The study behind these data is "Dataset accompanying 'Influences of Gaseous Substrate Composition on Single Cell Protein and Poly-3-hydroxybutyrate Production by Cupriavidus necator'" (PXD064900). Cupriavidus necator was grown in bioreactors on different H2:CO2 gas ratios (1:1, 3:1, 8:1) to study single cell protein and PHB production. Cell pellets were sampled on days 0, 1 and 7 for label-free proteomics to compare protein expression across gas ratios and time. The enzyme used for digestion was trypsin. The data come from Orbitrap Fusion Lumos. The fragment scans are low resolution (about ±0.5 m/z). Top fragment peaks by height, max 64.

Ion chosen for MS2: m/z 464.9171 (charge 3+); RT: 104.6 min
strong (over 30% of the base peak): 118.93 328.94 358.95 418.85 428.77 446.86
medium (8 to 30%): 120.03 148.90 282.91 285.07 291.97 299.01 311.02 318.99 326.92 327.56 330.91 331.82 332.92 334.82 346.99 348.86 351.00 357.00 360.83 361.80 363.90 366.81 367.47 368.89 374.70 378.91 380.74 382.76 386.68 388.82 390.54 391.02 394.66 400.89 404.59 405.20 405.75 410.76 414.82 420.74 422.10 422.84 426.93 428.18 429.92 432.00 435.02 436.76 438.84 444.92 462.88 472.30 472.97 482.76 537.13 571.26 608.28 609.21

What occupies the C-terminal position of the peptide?
Lysine (K).

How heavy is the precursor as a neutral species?
Mass (neutral) 1391.729 Da, computed as (m/z − 1.00728) × 3.

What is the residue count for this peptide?
The peptide is 13 residues long.

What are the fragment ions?
422.10 is y4 | 537.13 is y5 | 608.28 is y6 | 357.00 is b3 | 571.26 is b5 | 428.77 is b8++ | 328.94 is a3 | 609.21 is y6 13C

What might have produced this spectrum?
1) DLKDVTLADFAGK: 0.95

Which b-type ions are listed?
b3, b5 and b8.

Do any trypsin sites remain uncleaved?
Uncut after K3; total 1.

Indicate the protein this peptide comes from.
Thiol peroxidase (tpx, Q0K6X1), residues 33 to 45.